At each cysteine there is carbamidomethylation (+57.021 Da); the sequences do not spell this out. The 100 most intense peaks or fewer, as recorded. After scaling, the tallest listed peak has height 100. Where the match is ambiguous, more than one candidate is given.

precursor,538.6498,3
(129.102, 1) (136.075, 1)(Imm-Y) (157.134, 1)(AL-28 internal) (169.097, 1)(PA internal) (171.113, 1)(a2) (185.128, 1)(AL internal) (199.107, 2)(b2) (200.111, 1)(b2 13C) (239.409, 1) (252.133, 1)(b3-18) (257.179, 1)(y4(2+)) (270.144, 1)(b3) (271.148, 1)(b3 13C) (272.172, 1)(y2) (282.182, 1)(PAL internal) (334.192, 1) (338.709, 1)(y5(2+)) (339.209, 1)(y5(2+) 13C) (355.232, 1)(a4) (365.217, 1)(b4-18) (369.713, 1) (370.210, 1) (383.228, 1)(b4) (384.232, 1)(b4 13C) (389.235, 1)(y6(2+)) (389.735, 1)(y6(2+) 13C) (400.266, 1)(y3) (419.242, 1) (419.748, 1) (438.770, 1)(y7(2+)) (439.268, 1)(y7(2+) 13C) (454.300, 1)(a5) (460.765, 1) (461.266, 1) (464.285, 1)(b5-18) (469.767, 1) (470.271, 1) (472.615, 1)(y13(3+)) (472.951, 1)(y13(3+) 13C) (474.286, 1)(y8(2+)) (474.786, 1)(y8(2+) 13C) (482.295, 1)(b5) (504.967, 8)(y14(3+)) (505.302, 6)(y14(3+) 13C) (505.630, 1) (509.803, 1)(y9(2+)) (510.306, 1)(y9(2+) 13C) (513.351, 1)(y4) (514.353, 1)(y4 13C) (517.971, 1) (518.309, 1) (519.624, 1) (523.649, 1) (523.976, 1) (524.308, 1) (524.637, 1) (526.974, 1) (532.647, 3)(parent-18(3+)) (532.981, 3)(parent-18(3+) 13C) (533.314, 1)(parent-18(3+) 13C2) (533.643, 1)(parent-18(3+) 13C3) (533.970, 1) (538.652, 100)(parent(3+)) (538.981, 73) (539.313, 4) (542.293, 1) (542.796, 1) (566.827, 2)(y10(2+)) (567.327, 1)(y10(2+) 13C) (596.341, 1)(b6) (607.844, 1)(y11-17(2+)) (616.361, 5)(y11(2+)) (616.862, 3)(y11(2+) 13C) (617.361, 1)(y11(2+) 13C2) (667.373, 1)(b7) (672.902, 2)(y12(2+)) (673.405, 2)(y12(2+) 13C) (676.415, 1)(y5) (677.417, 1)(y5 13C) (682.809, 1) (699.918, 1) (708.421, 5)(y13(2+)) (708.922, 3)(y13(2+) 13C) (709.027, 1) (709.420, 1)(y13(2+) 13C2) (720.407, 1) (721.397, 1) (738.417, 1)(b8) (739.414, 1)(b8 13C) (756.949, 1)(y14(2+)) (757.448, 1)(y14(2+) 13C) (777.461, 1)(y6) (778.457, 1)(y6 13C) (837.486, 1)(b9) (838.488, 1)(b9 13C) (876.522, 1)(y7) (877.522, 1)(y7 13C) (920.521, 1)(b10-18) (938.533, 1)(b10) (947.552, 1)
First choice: TPALVNAAVTYLKPR
Certainty: 99%
Calculated monoisotopic mass: 1612.9301 Da; Error: -1.6 ppm; Matched intensity: 66%; Cleavages seen: 13 of 14; Observed mass: 1612.928 Da; Residues whose order the peaks leave open: P14-R15

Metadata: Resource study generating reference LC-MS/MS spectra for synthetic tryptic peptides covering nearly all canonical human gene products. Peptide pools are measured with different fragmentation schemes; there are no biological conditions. Conditions of this sample: run type: standard. Note that fragmentation was by HCD. Material: synthetic peptides.